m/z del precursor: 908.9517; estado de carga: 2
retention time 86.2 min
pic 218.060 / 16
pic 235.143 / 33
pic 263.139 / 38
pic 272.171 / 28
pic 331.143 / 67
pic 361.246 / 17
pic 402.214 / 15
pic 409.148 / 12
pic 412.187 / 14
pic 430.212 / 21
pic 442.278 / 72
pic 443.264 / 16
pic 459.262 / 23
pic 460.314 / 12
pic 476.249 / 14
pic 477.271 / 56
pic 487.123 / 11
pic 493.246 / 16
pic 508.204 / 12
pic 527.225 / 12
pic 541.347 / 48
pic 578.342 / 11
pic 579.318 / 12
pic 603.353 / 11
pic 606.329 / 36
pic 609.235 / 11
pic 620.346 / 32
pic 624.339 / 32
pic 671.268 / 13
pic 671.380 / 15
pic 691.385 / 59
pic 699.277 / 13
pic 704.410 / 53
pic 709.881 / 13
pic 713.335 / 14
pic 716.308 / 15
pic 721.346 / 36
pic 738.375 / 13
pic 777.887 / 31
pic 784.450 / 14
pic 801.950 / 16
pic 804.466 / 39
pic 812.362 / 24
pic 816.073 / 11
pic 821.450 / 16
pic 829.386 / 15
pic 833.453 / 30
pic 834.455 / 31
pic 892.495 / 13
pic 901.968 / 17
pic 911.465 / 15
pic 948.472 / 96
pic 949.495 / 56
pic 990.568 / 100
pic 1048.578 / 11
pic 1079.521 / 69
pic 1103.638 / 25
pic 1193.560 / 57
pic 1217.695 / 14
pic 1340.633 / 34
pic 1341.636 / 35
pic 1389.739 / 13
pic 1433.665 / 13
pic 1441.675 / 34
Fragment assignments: -
Proposed peptides: unassigned
Observed mass: 1815.889 Da

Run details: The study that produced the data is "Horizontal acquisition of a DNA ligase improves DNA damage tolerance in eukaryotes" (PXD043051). Taxonomy: Adineta vaga. Experimental condition: material: whole animal soluble protein extract. Protein digestion was performed with trypsin. Note that the instrument was timsTOF Pro.